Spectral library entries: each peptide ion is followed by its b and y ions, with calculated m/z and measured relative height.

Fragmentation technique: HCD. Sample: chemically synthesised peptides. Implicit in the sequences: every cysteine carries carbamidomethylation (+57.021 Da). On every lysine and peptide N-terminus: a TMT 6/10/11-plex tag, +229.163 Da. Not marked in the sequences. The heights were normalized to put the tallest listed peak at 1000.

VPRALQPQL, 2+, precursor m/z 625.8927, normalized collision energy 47
132.1019 / 40 <y(1)>, 260.1605 / 120 <y(2)>, 327.2184 / 110 <b(4)²⁺>, 329.2386 / 1000 <b(1)>, 357.2133 / 250 <y(3)>, 383.7605 / 90 <b(5)²⁺>,
447.7898 / 160 <b(6)²⁺>, 485.2718 / 10 <y(4)>, 496.3161 / 80 <b(7)²⁺>, 560.3455 / 30 <b(8)²⁺>, 582.3925 / 90 <b(3)>, 653.4296 / 50 <b(4)>,
766.5137 / 100 <b(5)>, 894.5723 / 90 <b(6)>, 922.5469 / 180 <y(8)>

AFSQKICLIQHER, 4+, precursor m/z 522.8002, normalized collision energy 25
510.8158 / 1000 <b(5)²⁺>, 567.3578 / 1000 <b(6)²⁺>, 569.2791 / 1000 <y(4)>, 647.3731 / 500 <b(7)²⁺>, 703.9152 / 1000 <b(8)²⁺>

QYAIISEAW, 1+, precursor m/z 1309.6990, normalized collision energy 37
205.0972 / 20 <y(1)>, 358.2288 / 380 <b(1)>, 521.2921 / 530 <b(2)>, 592.3292 / 1000 <b(3)>, 705.4133 / 550 <b(4)>, 818.4974 / 170 <b(5)>,
905.5294 / 100 <b(6)>, 1034.5720 / 40 <b(7)>, 1105.6091 / 30 <b(8)>

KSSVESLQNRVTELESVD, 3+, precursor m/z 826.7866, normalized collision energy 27
134.0448 / 32 <y(1)>, 233.1132 / 387 <y(2)>, 320.1452 / 161 <y(3)>, 337.7337 / 32 <b(2)²⁺>, 381.2497 / 97 <b(3)²⁺>, 430.7839 / 65 <b(4)²⁺>,
449.1878 / 97 <y(4)>, 495.3052 / 258 <b(5)²⁺>, 538.8212 / 161 <b(6)²⁺>, 562.2719 / 65 <y(5)>, 587.4281 / 32 <b(1)>, 595.3633 / 194 <b(7)²⁺>,
659.3926 / 161 <b(8)²⁺>, 716.4140 / 97 <b(9)²⁺>, 794.4646 / 258 <b(10)²⁺>, 843.9988 / 194 <b(11)²⁺>, 894.5226 / 161 <b(12)²⁺>, 959.0439 / 419 <b(13)²⁺>,
989.6031 / 32 <b(5)>, 1015.5859 / 452 <b(14)²⁺>, 1080.1073 / 1000 <b(15)²⁺>, 1123.6233 / 1000 <b(16)²⁺>, 1289.6332 / 32 <y(11)>, 1489.7493 / 32 <y(13)>

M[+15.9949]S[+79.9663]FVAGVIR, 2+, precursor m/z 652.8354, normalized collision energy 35
175.1190 / 1000 <y(1)>, 288.2030 / 130 <y(2)>, 377.2056 / 140 <b(1)>, 387.2714 / 70 <y(3)>, 444.2929 / 250 <y(4)>, 515.3300 / 460 <y(5)>,
544.2040 / 60 <b(2)>, 614.3984 / 210 <y(6)>, 761.4669 / 720 <y(7)>, 790.3408 / 90 <b(4)>, 861.3779 / 60 <b(5)>, 918.3994 / 160 <b(6)>,
928.4652 / 120 <y(8)>, 1017.4678 / 110 <b(7)>, 1130.5519 / 50 <b(8)>

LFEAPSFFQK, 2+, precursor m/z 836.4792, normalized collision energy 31
343.2543 / 510 <b(1)>, 376.2757 / 300 <y(1)>, 490.3227 / 270 <b(2)>, 491.7816 / 30 <y(6)²⁺>, 504.3343 / 160 <y(2)>, 527.3002 / 20 <y(7)²⁺>,
619.3653 / 710 <b(3)>, 651.4027 / 180 <y(3)>, 690.4024 / 720 <b(4)>, 787.4551 / 20 <b(5)>, 798.4711 / 90 <y(4)>, 874.4872 / 70 <b(6)>,
885.5032 / 60 <y(5)>, 982.5559 / 1000 <y(6)>, 1021.5556 / 100 <b(7)>, 1053.5930 / 430 <y(7)>, 1168.6240 / 100 <b(8)>, 1182.6356 / 240 <y(8)>,
1296.6826 / 110 <b(9)>, 1329.7041 / 420 <y(9)>

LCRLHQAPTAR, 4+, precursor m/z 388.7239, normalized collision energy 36
175.1190 / 580 <y(1)>, 222.6319 / 180 <y(4)²⁺>, 246.1561 / 120 <y(2)>, 303.8478 / 100 <b(5)³⁺>, 330.1967 / 500 <b(3)²⁺>, 343.2543 / 70 <b(1)>,
346.5341 / 150 <b(6)³⁺>, 347.2037 / 400 <y(3)>, 386.7387 / 150 <b(4)²⁺>, 444.2565 / 880 <y(4)>, 455.2681 / 1000 <b(5)²⁺>, 503.2849 / 50 <b(2)>,
515.2936 / 100 <y(5)>, 519.2974 / 280 <b(6)²⁺>, 554.8160 / 70 <b(7)²⁺>, 605.3171 / 30 <y(10)²⁺>, 643.3522 / 40 <y(6)>, 659.3860 / 20 <b(3)>,
772.4701 / 80 <b(4)>

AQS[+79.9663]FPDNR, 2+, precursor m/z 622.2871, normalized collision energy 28
175.1190 / 70 <y(1)>, 289.1619 / 1000 <y(2)>, 301.2073 / 60 <b(1)>, 404.1888 / 10 <y(3)>, 429.2659 / 60 <b(2)>, 501.2416 / 150 <y(4)>,
648.3100 / 180 <y(5)>, 743.3327 / 20 <b(4)>, 955.4124 / 210 <b(6)>, 1069.4553 / 20 <b(7)>

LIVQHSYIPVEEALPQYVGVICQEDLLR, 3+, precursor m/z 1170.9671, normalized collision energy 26
175.1190 / 20 <y(1)>, 288.2030 / 10 <y(2)>, 401.2871 / 30 <y(3)>, 410.7657 / 20 <b(5)²⁺>, 454.2818 / 30 <b(6)²⁺>, 516.3140 / 20 <y(4)>,
535.8134 / 90 <b(7)²⁺>, 555.4067 / 10 <b(3)>, 592.3555 / 200 <b(8)²⁺>, 640.8818 / 30 <b(9)²⁺>, 683.4653 / 10 <b(4)>, 690.4161 / 90 <b(10)²⁺>,
754.9374 / 80 <b(11)²⁺>, 773.4152 / 10 <y(6)>, 819.4587 / 290 <b(12)²⁺>, 845.4351 / 360 <y(14)²⁺>, 854.9772 / 1000 <b(13)²⁺>, 901.9771 / 40 <y(15)²⁺>,
907.5563 / 20 <b(6)>, 911.5192 / 430 <b(14)²⁺>, 933.4459 / 80 <y(7)>, 960.0456 / 10 <b(15)²⁺>, 1024.0750 / 50 <b(16)²⁺>, 1046.5299 / 100 <y(8)>,
1070.6196 / 40 <b(7)>, 1105.6066 / 40 <b(17)²⁺>, 1145.5983 / 40 <y(9)>, 1155.1407 / 50 <b(18)²⁺>, 1164.5989 / 30 <y(20)²⁺>, 1183.7036 / 300 <b(8)>,
1202.6198 / 190 <y(10)>, 1233.1857 / 20 <b(20)²⁺>, 1289.7278 / 10 <b(21)²⁺>, 1301.6882 / 70 <y(11)>, 1302.6725 / 30 <y(22)²⁺>, 1464.7516 / 40 <y(12)>,
1689.8629 / 220 <y(14)>, 1708.9471 / 10 <b(13)>, 1822.0312 / 40 <b(14)>

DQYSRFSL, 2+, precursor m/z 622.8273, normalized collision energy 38
132.1019 / 190 <y(1)>, 219.1339 / 490 <y(2)>, 345.1971 / 940 <b(1)>, 366.2024 / 80 <y(3)>, 440.2297 / 1000 <b(5)²⁺>, 473.2557 / 670 <b(2)>,
513.7639 / 150 <b(6)²⁺>, 557.2800 / 550 <b(7)²⁺>, 609.3355 / 180 <y(5)>, 636.3190 / 750 <b(3)>, 723.3511 / 390 <b(4)>, 772.3988 / 170 <y(6)>,
900.4574 / 950 <y(7)>

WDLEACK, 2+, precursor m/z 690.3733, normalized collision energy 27
376.2757 / 190 <y(1)>, 416.2495 / 350 <b(1)>, 531.2765 / 1000 <b(2)>, 536.3064 / 230 <y(2)>, 607.3435 / 470 <y(3)>, 644.3605 / 220 <b(3)>,
736.3861 / 220 <y(4)>, 773.4031 / 380 <b(4)>, 844.4402 / 160 <b(5)>, 849.4702 / 720 <y(5)>, 964.4971 / 300 <y(6)>, 1004.4709 / 50 <b(6)>

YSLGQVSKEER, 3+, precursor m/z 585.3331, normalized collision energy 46
175.1190 / 1000 <y(1)>, 304.1616 / 710 <y(2)>, 393.2336 / 530 <b(1)>, 395.7346 / 20 <y(4)²⁺>, 433.2041 / 100 <y(3)>, 480.2656 / 880 <b(2)>,
488.7849 / 30 <y(6)²⁺>, 552.8141 / 10 <y(7)²⁺>, 581.3249 / 50 <y(8)²⁺>, 593.3496 / 370 <b(3)>, 637.8669 / 60 <y(9)²⁺>, 650.3711 / 490 <b(4)>,
661.3976 / 20 <b(8)²⁺>, 681.3829 / 90 <y(10)²⁺>, 725.9189 / 20 <b(9)²⁺>, 778.4297 / 370 <b(5)>, 790.4402 / 60 <b(10)²⁺>, 877.4941 / 180 <y(5)>,
964.5301 / 60 <b(7)>, 976.5625 / 50 <y(6)>, 1104.6211 / 20 <y(7)>, 1161.6425 / 120 <y(8)>, 1274.7266 / 40 <y(9)>, 1361.7587 / 50 <y(10)>

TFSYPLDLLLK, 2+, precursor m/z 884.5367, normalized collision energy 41
331.2179 / 610 <b(1)>, 376.2757 / 960 <y(1)>, 478.2863 / 500 <b(2)>, 489.3598 / 430 <y(2)>, 565.3184 / 1000 <b(3)>, 602.4438 / 310 <y(3)>,
715.5280 / 510 <y(4)>, 728.3817 / 820 <b(4)>, 1040.6917 / 490 <y(7)>, 1053.5454 / 650 <b(7)>, 1166.6295 / 120 <b(8)>, 1279.7135 / 150 <b(9)>